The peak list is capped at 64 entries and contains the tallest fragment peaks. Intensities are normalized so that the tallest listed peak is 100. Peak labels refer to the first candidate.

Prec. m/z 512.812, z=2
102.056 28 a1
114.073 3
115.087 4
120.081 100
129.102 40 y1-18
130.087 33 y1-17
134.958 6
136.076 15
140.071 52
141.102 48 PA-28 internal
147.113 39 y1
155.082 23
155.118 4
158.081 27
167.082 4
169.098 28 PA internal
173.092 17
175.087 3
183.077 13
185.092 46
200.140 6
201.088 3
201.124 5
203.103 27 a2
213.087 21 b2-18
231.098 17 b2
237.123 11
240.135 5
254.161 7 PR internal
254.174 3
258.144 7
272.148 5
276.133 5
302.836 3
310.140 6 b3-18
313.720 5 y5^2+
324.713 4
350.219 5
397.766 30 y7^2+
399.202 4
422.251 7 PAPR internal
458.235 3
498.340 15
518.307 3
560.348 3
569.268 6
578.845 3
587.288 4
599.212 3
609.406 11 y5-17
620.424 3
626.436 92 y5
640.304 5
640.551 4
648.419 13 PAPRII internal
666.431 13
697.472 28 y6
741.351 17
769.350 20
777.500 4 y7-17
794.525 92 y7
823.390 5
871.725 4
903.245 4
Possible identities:
* ETPAPRIIK | strong, 95%
PTMs: none
Share of listed intensity explained: 53%
Backbone bonds with an ion: 4 of 8
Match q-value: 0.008
Observed mass: 1023.609 Da
Order not shown by the fragments: E1-T2, P5-I8

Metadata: Sampled organism(s): Mus musculus. Sample details: treatment: germ-free. The protease used was trypsin. Peptide fragmentation: HCD.